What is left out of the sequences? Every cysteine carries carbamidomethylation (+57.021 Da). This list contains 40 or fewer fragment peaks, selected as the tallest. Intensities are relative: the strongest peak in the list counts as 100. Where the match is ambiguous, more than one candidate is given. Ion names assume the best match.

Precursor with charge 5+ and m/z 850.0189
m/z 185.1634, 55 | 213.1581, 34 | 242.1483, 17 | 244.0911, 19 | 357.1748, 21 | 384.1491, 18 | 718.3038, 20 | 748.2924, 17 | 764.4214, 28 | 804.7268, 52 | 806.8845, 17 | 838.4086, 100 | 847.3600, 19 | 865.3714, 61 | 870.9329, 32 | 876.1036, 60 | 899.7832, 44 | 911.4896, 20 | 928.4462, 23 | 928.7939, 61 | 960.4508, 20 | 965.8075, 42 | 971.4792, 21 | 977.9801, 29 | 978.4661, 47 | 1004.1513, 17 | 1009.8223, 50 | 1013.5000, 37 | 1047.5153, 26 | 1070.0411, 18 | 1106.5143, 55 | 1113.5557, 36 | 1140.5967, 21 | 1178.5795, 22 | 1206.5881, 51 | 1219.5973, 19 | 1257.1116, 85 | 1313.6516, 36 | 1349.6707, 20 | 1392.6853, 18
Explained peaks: 764.4214 [y7] | 911.4896 [y8] | 1140.5967 [y10] | 806.8845 [y14++] | 870.9329 [y15++] | 928.4462 [y16++] | 977.9801 [y17++] | 1013.5000 [y18++] | 1070.0411 [y19++] | 1113.5557 [y20++] | 1206.5881 [y22++] | 804.7268 [y22+++] | 1257.1116 [y23++] | 838.4086 [y23+++] | 1313.6516 [y24++] | 876.1036 [y24+++] | 899.7832 [y25+++] | 1392.6853 [y26++] | 928.7939 [y26+++] | 971.4792 [y27+++] | 1009.8223 [y28+++] | 1047.5153 [y29+++] | 213.1581 [b2] | 718.3038 [b6] | 865.3714 [b7] | 1106.5143 [b9] | 1219.5973 [b10] | 847.3600 [b7-H2O] | 960.4508 [b8-H2O] | 185.1634 [a2] | 242.1483 [internal-LQ] | 244.0911 [internal-DQ] | 357.1748 [internal-QID] | 978.4661 [y17++ 13C]
Call: IVTEDCFLQIDQSAITGESLAVDKHYGDQTFSSSTVKR
Estimated confidence: 0.99
PTMs: only the fixed ones; Precursor mass error: +1.1 ppm; Cleavages seen: 21 of 37; Residues the ladder does not order: I1-V2, T3-C6, L8-Q9, G17-E18, H25-D28, Q29-T30, S32-R38

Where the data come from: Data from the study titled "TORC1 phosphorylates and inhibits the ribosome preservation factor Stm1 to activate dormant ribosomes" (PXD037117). Species listed for the study: Saccharomyces cerevisiae and Homo sapiens. Sample details: extract: phosphopeptides (Fe(III)-IMAC enrichment). Acquisition was done on Orbitrap Fusion Lumos.